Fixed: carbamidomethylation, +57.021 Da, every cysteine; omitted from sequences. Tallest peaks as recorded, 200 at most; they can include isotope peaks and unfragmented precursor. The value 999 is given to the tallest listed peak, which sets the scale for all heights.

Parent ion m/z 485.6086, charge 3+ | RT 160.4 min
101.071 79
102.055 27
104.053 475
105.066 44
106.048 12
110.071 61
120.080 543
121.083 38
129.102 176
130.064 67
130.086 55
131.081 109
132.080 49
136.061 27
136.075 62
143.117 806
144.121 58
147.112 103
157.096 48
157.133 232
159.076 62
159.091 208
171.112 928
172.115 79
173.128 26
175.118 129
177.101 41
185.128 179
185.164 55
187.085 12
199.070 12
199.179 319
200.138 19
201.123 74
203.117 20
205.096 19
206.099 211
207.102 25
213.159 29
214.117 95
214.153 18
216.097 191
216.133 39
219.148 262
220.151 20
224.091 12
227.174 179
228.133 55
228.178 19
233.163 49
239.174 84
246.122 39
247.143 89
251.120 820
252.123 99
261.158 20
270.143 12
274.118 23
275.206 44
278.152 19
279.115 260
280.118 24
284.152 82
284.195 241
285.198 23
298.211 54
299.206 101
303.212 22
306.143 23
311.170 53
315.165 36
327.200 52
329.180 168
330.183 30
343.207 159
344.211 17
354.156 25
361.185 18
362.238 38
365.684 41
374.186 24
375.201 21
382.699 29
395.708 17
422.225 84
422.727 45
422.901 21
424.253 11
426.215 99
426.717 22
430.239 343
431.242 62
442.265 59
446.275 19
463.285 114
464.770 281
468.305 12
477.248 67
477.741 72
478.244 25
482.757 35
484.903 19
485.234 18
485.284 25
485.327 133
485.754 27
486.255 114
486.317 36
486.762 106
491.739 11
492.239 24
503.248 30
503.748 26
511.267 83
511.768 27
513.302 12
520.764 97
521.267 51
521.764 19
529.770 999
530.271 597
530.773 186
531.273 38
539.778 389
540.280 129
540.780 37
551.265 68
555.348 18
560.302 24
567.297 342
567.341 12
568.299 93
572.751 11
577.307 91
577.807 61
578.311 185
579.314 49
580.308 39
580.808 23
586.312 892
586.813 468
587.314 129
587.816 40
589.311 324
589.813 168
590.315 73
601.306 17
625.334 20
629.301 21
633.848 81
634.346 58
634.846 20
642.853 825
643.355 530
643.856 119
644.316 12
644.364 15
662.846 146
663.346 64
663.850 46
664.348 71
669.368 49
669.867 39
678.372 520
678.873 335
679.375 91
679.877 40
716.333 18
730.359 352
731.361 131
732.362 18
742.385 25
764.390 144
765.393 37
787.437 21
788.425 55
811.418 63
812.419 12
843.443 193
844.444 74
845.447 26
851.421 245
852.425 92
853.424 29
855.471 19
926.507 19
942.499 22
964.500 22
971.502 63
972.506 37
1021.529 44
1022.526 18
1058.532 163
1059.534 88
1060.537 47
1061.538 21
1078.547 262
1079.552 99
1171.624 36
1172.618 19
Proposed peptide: VALLSQLYHSPAR
Estimated confidence: near certain
PTMs: none
Molecular formula: C66H107N19O18
Theoretical neutral mass: 1453.8041 Da
Error: -0.1 ppm
Matched intensity: 58%
Cleavages seen: 11 of 12
From protein: ELAV-like protein 1 (ELAVL1, Q15717)
Location: 193-205
Observed mass: 1453.804 Da
Residues whose order the peaks leave open: P11-A12
Labelled peaks: 175.118 = y1 | 343.207 = y3 | 430.239 = y4 | 567.297 = y5 | 284.152 = y5++ | 730.359 = y6 | 365.684 = y6++ | 843.443 = y7 | 422.225 = y7++ | 971.502 = y8 | 1058.532 = y9 | 529.770 = y9++ | 1171.624 = y10 | 586.312 = y10++ | 642.853 = y11++ | 678.372 = y12++ | 171.112 = b2 | 284.195 = b3 | 477.248 = y8-H2O++ | 477.741 = y8-NH3++ | 520.764 = y9-H2O++ | 577.307 = y10-H2O++ | 633.848 = y11-H2O++ | 669.368 = y12-H2O++ | 143.117 = a2 | 157.133 = internal AL-CO | 173.128 = internal LS-CO | 185.128 = internal AL | 199.179 = internal LL-CO | 201.123 = internal LS | 216.097 = internal SQ | 227.174 = internal LL | 298.211 = internal ALL | 311.170 = internal LSQ-H2O | 329.180 = internal LSQ | 442.265 = internal LLSQ | 101.071 = imm. Q | 110.071 = imm. H | 136.075 = imm. Y | 144.121 = a2 isotope | 172.115 = b2 isotope | 228.178 = internal LL isotope | 285.198 = b3 isotope | 330.183 = internal LSQ isotope | 344.211 = y3 isotope | 422.727 = y7++ isotope | 431.242 = y4 isotope | 478.244 = y8-NH3++ isotope | 521.267 = y9-H2O++ isotope | 521.764 = y9-H2O++ 2nd isotope | 530.271 = y9++ isotope | 530.773 = y9++ 2nd isotope | 531.273 = y9++ 3rd isotope | 568.299 = y5 isotope | 577.807 = y10-H2O++ isotope | 586.813 = y10++ isotope | 587.314 = y10++ 2nd isotope | 587.816 = y10++ 3rd isotope | 634.346 = y11-H2O++ isotope | 634.846 = y11-H2O++ 2nd isotope | 643.355 = y11++ isotope | 643.856 = y11++ 2nd isotope | 644.364 = y11++ 3rd isotope | 669.867 = y12-H2O++ isotope | 678.873 = y12++ isotope | 679.375 = y12++ 2nd isotope | 679.877 = y12++ 3rd isotope | 731.361 = y6 isotope | 732.362 = y6 2nd isotope | 844.444 = y7 isotope | 845.447 = y7 2nd isotope | 972.506 = y8 isotope | 1059.534 = y9 isotope | 1060.537 = y9 2nd isotope | 1061.538 = y9 3rd isotope | 1172.618 = y10 isotope

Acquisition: Sample from Homo sapiens. Conditions of this sample: strain: K562; material: nuclei; treatment: UV crosslinking; dose: 0.4 J/cm2 UVC; extract: serial poly(A) RNA interactome capture; method: nanoLC-MS/MS Q Exactive Plus, data-dependent; fraction: strong anion exchange pH 11. MS/MS fragmentation: HCD.